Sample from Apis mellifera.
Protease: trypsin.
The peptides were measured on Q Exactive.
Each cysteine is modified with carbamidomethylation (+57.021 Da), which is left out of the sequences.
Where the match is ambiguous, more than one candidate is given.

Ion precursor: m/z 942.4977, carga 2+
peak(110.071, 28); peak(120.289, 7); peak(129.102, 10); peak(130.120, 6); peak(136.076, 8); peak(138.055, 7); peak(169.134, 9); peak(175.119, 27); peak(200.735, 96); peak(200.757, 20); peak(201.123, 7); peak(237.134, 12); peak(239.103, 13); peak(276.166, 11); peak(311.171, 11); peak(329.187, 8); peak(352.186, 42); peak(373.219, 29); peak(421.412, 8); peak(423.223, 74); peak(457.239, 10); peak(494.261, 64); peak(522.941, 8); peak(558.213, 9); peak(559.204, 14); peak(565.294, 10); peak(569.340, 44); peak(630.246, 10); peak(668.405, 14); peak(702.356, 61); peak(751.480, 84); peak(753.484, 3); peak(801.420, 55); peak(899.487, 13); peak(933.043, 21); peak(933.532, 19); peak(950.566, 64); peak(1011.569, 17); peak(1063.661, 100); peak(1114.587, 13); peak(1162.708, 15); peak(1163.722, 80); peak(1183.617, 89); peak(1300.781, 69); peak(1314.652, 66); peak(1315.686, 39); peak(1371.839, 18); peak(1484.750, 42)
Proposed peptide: LSQAGIMGDLTEVPVPTR
Confidence: secure
Modified residues: none
Monoisotopic mass: 1882.9822 Da
Precursor mass error: -0.7 ppm
Share of listed intensity explained: 25%
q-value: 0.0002
Protein's organism: Apis mellifera
Order not fixed by the main ion series: L1-S2, G8-D9, L10-E12, P14-V15
Identified fragments:
peak(110.071, 28) <n/a>; peak(120.289, 7) <n/a>; peak(129.102, 10) <n/a>; peak(130.120, 6) <n/a>; peak(136.076, 8) <n/a>; peak(138.055, 7) <n/a>; peak(169.134, 9) <n/a>; peak(175.119, 27) <y_1>; peak(200.735, 96) <n/a>; peak(200.757, 20) <n/a>; peak(201.123, 7) <b_2>; peak(237.134, 12) <n/a>; peak(239.103, 13) <n/a>; peak(276.166, 11) <y_2>; peak(311.171, 11) <b_3-H2O>; peak(329.187, 8) <b_3>; peak(352.186, 42) <n/a>; peak(373.219, 29) <y_3>; peak(421.412, 8) <n/a>; peak(423.223, 74) <n/a>; peak(457.239, 10) <b_5>; peak(494.261, 64) <n/a>; peak(522.941, 8) <n/a>; peak(558.213, 9) <n/a>; peak(559.204, 14) <n/a>; peak(565.294, 10) <n/a>; peak(569.340, 44) <y_5>; peak(630.246, 10) <n/a>; peak(668.405, 14) <y_6>; peak(702.356, 61) <n/a>; peak(751.480, 84) <n/a>; peak(753.484, 3) <n/a>; peak(801.420, 55) <n/a>; peak(899.487, 13) <n/a>; peak(933.043, 21) <n/a>; peak(933.532, 19) <n/a>; peak(950.566, 64) <n/a>; peak(1011.569, 17) <y_9>; peak(1063.661, 100) <n/a>; peak(1114.587, 13) <n/a>; peak(1162.708, 15) <n/a>; peak(1163.722, 80) <n/a>; peak(1183.617, 89) <y_11>; peak(1300.781, 69) <n/a>; peak(1314.652, 66) <y_12>; peak(1315.686, 39) <n/a>; peak(1371.839, 18) <n/a>; peak(1484.750, 42) <y_14>